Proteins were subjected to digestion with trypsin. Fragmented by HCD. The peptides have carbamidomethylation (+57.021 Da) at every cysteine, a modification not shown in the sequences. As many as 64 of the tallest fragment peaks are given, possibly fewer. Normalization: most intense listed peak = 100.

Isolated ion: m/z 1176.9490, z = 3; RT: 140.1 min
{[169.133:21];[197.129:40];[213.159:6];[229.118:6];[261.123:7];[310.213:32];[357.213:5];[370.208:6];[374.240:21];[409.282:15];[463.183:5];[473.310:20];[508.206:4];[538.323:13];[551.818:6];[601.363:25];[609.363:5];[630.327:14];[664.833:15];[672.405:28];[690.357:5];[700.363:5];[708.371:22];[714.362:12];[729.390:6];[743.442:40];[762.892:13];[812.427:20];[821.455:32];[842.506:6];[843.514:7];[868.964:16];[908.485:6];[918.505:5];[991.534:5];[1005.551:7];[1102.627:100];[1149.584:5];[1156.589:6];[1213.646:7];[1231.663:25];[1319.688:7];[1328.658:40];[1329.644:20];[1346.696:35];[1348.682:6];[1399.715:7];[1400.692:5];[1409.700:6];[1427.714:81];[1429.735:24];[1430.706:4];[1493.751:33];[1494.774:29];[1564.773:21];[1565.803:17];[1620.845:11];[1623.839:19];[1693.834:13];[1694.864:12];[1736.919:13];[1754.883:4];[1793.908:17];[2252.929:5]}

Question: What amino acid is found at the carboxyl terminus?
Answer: Lysine, i.e. K.

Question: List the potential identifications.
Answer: {"IHEGGTLLSTFGDVPVIVEAFDEPYVAAQVNLK": 0.99}

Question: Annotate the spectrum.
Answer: 169.133 [internal VP-CO]; 197.129 [internal VP]; 213.159 [internal VI]; 229.118 [internal VE]; 261.123 [internal PY]; 310.213 [internal PVI]; 357.213 [y(3)-NH3]; 370.208 [internal VAAQ]; 374.240 [y(3)]; 409.282 [internal VPVI]; 463.183 [internal EAFD]; 473.310 [y(4)]; 538.323 [internal PVIVE]; 551.818 [y(10)^2]; 601.363 [y(5)]; 609.363 [internal PVIVEA]; 630.327 [internal PYVAAQ]; 664.833 [b(13)^2]; 672.405 [y(6)]; 690.357 [b(7)-H2O]; 708.371 [b(7)]; 714.362 [b(14)^2]; 743.442 [y(7)]; 762.892 [b(15)^2]; 812.427 [b(16)^2]; 821.455 [b(8)]; 842.506 [y(8)]; 868.964 [b(17)^2]; 908.485 [b(9)]; 918.505 [b(18)^2]; 991.534 [b(10)-H2O]; 1102.627 [y(10)]; 1149.584 [b(22)^2]; 1156.589 [b(11)]; 1213.646 [y(11)-H2O]; 1231.663 [y(11)]; 1328.658 [b(13)]; 1329.644 [y(12)-NH3]; 1346.696 [y(12)]; 1399.715 [a(14)]; 1409.700 [b(14)-H2O]; 1427.714 [b(14)]; 1493.751 [y(13)]; 1564.773 [y(14)]; 1623.839 [b(16)]; 1693.834 [y(15)]; 1736.919 [b(17)]

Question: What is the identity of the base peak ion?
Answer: The ion y(10) gives the peak at m/z 1102.627; it corresponds to the last 10 residues (PYVAAQVNLK), charge 1+.